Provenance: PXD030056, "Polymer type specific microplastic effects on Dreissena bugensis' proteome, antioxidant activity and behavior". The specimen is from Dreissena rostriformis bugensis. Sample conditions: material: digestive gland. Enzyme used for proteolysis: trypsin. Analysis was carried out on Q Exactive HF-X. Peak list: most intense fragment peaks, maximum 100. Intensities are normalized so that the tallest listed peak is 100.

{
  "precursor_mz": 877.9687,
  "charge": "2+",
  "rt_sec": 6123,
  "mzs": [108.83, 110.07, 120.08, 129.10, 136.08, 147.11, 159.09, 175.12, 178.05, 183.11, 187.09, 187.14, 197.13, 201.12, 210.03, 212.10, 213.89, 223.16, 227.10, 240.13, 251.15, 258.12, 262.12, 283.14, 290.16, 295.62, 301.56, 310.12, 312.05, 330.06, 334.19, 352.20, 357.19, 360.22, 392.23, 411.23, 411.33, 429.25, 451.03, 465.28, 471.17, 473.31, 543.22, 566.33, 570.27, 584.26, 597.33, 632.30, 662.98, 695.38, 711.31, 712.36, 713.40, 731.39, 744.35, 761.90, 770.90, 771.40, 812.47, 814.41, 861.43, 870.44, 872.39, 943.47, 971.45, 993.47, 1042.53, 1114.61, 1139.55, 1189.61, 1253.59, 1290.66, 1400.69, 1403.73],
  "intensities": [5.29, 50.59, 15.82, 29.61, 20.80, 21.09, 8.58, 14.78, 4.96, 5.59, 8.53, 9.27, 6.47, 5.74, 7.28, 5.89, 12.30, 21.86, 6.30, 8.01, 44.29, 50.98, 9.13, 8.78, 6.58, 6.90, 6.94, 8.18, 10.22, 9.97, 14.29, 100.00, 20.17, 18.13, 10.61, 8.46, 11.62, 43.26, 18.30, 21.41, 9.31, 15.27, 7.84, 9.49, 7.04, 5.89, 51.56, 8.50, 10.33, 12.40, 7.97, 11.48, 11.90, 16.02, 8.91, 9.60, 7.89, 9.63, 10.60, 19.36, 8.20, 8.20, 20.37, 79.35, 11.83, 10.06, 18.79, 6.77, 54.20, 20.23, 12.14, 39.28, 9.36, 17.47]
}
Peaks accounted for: {"147.11": "y1 +K", "360.22": "y4 +GGV", "473.31": "y5 +I", "731.39": "y7 +EE", "943.47": "y9 +PD", "1042.53": "y10 +V", "1189.61": "y11 +F", "1290.66": "y12 +T", "1403.73": "y13 +L", "770.90": "y14 2+ +H", "352.20": "b3 +TIH", "465.28": "b4 +L", "566.33": "b5 +T", "713.40": "b6 +F", "812.47": "b7 +V", "129.10": "y1-H2O", "761.90": "y14-H2O 2+", "197.13": "b2-H2O", "334.19": "b3-H2O", "695.38": "b6-H2O", "187.14": "a2", "223.16": "int(IH-CO)", "251.15": "int(IH)", "471.17": "int(PDEE)", "584.26": "int(PDEEI)", "110.07": "imm H", "120.08": "imm F", "771.40": "y14 2+ M+1"}
Ranking:
* TIHLTFVPDEEIGGVK | 99%
Monoisotopic mass: 1753.9251 Da | Precursor error: -1.3 ppm | Matched intensity: 51% | Bonds covered: 10 of 15 | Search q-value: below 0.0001 | Measured neutral mass: 1753.923 Da